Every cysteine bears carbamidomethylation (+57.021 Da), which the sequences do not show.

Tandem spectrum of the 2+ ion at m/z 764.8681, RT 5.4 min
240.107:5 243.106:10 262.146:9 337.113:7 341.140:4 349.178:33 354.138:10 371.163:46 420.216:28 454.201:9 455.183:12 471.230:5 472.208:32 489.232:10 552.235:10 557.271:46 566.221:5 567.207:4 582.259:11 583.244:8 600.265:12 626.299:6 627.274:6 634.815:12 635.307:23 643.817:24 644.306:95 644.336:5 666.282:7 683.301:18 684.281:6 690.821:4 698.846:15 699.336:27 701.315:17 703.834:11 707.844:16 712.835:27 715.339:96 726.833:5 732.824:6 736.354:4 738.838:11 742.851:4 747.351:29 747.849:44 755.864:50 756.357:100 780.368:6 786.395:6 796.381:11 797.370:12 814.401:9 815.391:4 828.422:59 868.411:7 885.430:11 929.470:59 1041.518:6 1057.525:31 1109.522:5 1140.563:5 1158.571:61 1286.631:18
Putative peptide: NQQTQTLASHASSR - almost certain
Intensity explained: 83%
Bond coverage: 12 of 13
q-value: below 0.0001
Precursor neutral mass: 1527.722 Da
Annotation: 243.106 is b2; 262.146 is y2; 349.178 is y3; 354.138 is b3-NH3; 371.163 is b3; 420.216 is y4; 454.201 is b4-H2O; 455.183 is b4-NH3; 472.208 is b4; 557.271 is y5; 582.259 is b5-H2O; 583.244 is b5-NH3; 600.265 is b5; 626.299 is y6-H2O; 627.274 is y6-NH3; 634.815 is y12-H2O++; 635.307 is y12-NH3++; 643.817 is y12++; 644.306 is y6; 683.301 is b6-H2O; 684.281 is b6-NH3; 698.846 is y13-H2O++; 699.336 is y13-NH3++; 701.315 is b6; 707.844 is y13++; 715.339 is y7; 755.864 is precursor-H2O++; 756.357 is precursor-NH3++; 786.395 is a7; 796.381 is b7-H2O; 797.370 is b7-NH3; 814.401 is b7; 828.422 is y8; 868.411 is b8-NH3; 885.430 is b8; 929.470 is y9; 1057.525 is y10; 1109.522 is b10; 1140.563 is y11-H2O; 1158.571 is y11; 1286.631 is y12

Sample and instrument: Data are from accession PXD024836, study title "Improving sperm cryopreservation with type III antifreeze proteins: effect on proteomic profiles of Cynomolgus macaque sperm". Experimental condition: organism: Macaca fascicularis; material: sperm. The digestion used trypsin. Source instrument: timsTOF Pro.